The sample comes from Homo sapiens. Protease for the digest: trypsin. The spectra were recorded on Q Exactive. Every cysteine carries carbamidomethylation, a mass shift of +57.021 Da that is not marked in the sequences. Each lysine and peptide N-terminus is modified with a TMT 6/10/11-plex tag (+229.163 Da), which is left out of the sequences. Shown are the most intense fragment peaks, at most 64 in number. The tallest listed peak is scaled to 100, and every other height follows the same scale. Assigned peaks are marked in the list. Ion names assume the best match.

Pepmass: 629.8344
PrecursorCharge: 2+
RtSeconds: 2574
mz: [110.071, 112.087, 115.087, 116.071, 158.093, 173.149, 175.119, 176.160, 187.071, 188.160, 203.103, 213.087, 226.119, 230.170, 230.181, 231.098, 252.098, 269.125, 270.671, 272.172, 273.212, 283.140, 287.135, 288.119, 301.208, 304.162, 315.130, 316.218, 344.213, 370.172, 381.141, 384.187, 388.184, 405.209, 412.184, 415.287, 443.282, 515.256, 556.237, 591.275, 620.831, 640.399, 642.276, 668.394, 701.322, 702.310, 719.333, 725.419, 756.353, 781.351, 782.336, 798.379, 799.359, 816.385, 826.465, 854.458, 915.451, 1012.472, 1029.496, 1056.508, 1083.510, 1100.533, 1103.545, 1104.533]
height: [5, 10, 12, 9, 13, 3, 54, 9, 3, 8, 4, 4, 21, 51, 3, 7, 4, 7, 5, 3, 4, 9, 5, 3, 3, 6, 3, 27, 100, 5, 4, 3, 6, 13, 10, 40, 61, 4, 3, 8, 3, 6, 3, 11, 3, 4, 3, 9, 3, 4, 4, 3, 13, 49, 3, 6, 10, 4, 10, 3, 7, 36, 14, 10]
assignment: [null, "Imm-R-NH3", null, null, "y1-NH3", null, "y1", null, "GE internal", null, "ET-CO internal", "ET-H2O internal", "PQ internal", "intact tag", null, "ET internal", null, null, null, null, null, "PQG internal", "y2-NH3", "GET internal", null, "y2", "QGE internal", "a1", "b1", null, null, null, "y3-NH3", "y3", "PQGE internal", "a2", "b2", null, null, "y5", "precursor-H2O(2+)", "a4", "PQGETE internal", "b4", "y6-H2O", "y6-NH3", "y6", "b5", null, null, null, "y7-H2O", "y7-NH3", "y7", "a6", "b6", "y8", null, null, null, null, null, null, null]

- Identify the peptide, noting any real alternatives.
    NVPQGETER	high, 99%